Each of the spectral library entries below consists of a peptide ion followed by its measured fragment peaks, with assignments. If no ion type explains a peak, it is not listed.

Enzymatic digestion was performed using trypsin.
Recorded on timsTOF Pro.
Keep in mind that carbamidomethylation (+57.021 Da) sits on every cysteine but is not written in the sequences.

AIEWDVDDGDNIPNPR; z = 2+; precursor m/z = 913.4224
peak 483.266 100 y4
peak 1112.496 38 y10
peak 1512.669 32 y13
peak 1825.830 23 parent
peak 1211.567 22 y11
peak 1326.585 21 y12
peak 997.470 20 y9
peak 615.276 17 b5
peak 882.441 16 y8
peak 596.352 16 y5
peak 714.346 16 b6
peak 1641.714 15 y14
peak 1343.577 11 b12
peak 500.249 10 b4
peak 710.390 10 y6
peak 431.155 9 internal EWD
peak 1495.653 6 y13-NH3
peak 272.170 6 y2
peak 314.168 6 b3
peak 829.374 5 b7
peak 944.401 5 b8
peak 386.214 4 y3
peak 413.145 4 internal EWD-H2O
peak 904.895 4 parent-NH3²⁺
peak 904.417 3 parent-H2O²⁺
peak 1230.502 3 b11
ID confidence: 0.99

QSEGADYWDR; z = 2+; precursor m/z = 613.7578
peak 639.286 100 y4
peak 754.315 78 y5
peak 882.375 71 y7
peak 1011.413 61 y8
peak 476.223 34 y3
peak 1098.450 33 y9
peak 825.351 28 y6
peak 993.405 18 y8-H2O
peak 570.216 13 b6-H2O
peak 733.287 13 b7-H2O
peak 385.133 11 b4-NH3
peak 290.146 9 y2
peak 459.193 6 y3-NH3
ID confidence: 0.99